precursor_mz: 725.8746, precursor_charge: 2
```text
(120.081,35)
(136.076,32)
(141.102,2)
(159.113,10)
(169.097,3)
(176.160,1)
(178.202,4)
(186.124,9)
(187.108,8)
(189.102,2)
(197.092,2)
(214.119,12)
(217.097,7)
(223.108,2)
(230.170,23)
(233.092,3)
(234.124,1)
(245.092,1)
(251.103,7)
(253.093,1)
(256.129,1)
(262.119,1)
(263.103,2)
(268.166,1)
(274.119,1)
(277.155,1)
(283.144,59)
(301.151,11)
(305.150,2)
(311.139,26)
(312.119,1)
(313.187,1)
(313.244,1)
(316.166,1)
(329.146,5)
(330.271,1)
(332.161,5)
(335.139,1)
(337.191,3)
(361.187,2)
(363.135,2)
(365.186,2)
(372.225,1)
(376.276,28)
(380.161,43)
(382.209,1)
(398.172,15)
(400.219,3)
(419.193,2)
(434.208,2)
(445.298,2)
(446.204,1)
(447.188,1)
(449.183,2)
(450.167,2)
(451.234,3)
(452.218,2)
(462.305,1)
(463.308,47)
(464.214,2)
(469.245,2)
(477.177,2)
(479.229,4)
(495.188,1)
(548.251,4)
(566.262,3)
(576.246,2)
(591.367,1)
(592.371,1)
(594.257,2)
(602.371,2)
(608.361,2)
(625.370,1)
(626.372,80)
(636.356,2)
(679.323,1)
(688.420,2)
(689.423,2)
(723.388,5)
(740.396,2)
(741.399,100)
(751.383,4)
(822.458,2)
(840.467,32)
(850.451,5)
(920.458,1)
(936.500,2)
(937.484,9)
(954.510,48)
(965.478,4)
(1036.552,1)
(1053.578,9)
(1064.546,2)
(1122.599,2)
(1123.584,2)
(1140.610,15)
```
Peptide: FYSVNVDYSK(tmt) (almost certain, 99%)
PTMs: a TMT 6/10/11-plex tag on K10
Molecular formula: C65[13C]4H100N13[15N]O20
Calculated monoisotopic mass: 1449.7343 Da
Matched intensity: 87%
Cleavages seen: 8 of 9
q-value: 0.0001
From protein: Cytochrome c oxidase subunit NDUFA4 (Ndufa4, Q62425)
Ions assigned:
ion	m/z
y4	741.399
y3	626.372
a2	283.144
y6	954.510
y2	463.308
b3-H2O	380.161
imm. F	120.081
imm. Y	136.076
y5	840.467
y1	376.276
b2	311.139
tag ion	230.170
y8	1140.610
b3	398.172
VN internal	214.119
SVN internal	301.151
SV-CO internal	159.113
VN-CO internal	186.124
y7	1053.578
y6-NH3	937.484
SV internal	187.108
YS internal	251.103
y4-H2O	723.388
NVD internal	329.146
b4-H2O	479.229
YS-H2O internal	233.092
SVNV internal	400.219
SV-H2O internal	169.097
y8-NH3	1123.584
y3-H2O	608.361
y6-H2O	936.500
YS-CO internal	223.108
y5-H2O	822.458
b5-NH3	594.257
YSVN internal	464.214
y6-NH3++	469.245
y2-H2O	445.298
y8-H2O	1122.599
VNV internal	313.187
y7-NH3	1036.552

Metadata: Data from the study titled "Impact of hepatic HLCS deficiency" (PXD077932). Sample species: Mus musculus. Recorded for this sample: run type: fraction series; material: liver; genotype: Hlcs floxed; time: 24 h fasted; tmt mix: eGFP-injected control and iCre-injected Hlcs liver knockout; fraction: 1. The peptides result from digestion with trypsin. The instrument in this experiment was Orbitrap Fusion Lumos; ions were fragmented by HCD.